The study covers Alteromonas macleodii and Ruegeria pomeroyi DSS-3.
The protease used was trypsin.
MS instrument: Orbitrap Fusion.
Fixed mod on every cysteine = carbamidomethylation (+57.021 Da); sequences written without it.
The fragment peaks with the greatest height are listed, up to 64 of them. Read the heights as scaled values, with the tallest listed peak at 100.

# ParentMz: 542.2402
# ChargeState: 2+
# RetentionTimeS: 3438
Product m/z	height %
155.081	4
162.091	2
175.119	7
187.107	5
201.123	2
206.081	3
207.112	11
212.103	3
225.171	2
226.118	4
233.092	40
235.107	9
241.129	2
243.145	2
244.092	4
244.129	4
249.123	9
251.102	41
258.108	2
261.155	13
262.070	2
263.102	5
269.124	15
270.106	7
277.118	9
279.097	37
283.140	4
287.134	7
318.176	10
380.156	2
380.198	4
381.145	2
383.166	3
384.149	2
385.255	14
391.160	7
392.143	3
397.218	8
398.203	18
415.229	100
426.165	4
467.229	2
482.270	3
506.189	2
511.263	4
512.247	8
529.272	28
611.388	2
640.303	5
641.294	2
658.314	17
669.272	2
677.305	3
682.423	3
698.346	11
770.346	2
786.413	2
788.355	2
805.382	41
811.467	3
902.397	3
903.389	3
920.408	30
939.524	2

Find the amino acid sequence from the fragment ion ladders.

Since the precursor at m/z 542.2402 has charge 2+, its neutral mass is 1082.466 Da.

y ions, from the C-terminus, starting at water plus a proton (19.018):
y2 261.155: +242.137 = possibly E + L/I, or K + N (order not shown)
y3 318.176: +57.021 = G
y4 415.229: +97.053 = P
y5 529.272: +114.043 = N
y6 658.314: +129.042 = E
y7 805.382: +147.068 = F
y8 920.408: +115.026 = D
Between the last y ion and the whole peptide (MH+): 163.07 = Y

Stepping through the b ions from the N-terminus, beginning from a proton (1.007):
b2 279.097: +278.090 = possibly D + Y, or F + M, or M + M(+15.99) (order not shown)
b3 426.165: +147.068 = F

Partial sequence: YDFENPG[242.137 Da].

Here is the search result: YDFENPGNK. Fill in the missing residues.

Gap 242.137 -> NK (242.138)
The peptide's calculated mass is 1082.467 Da.

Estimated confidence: 99%
Interpreted peaks:
155.081 internal PG
212.103 internal NP
235.107 internal DF-CO
243.145 y2-H2O
244.092 internal EN
244.129 y2-NH3
249.123 internal FE-CO
251.102 a2
261.155 y2
263.102 internal DF
269.124 internal NPG
277.118 internal FE
279.097 b2
318.176 y3
383.166 internal NPGN
391.160 internal FEN
392.143 internal DFE
397.218 y4-H2O
398.203 y4-NH3
415.229 y4
426.165 b3
506.189 internal DFEN
512.247 y5-NH3
529.272 y5
640.303 y6-H2O
658.314 y6
788.355 y7-NH3
805.382 y7
902.397 y8-H2O
903.389 y8-NH3
920.408 y8